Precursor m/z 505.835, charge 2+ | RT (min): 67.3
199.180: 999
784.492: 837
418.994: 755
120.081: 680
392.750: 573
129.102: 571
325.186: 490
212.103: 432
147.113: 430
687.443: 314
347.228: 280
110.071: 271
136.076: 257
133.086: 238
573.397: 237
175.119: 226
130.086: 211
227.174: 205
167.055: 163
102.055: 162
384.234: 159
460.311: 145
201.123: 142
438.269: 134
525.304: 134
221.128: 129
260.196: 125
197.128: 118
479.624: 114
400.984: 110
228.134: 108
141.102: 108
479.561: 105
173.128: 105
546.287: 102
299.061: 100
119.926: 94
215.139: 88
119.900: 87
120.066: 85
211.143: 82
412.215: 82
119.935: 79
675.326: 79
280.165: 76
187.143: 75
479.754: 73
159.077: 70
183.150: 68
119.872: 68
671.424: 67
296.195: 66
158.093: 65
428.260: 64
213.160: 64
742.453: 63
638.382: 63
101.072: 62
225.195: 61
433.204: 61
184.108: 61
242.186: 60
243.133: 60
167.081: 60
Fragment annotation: 147.11 y1+ +K; 260.20 y2+ +L; 347.23 y3+ +S; 460.31 y4+ +L; 573.40 y5+ +L; 687.44 y6+ +N; 784.49 y7+ +P; 392.75 y7++; 227.17 b2+ +LL; 438.27 b4+ +PN; 129.10 y1-H2O+; 130.09 y1-NH3+; 242.19 y2-H2O+; 384.23 y7-NH3++; 199.18 a2+; 325.19 int LPN; 525.30 int PNLLS; 638.38 int PNLLSL
Best candidate: LLPNLLSLK
Reliability: 0.99
Competing matches: n/a
Molecular formula: C48H87N11O12
Calculated mass: 1009.6536 Da
Intensity explained: 49%
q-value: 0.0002
Protein's organism: Homo sapiens
Stretches of unproven order: none

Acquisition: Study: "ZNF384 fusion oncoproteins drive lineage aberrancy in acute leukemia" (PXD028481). Derived from Homo sapiens. Sample details: extract: RIME chromatin immunoprecipitation. Enzymatic digestion was performed using trypsin. Acquisition: HCD on Q Exactive.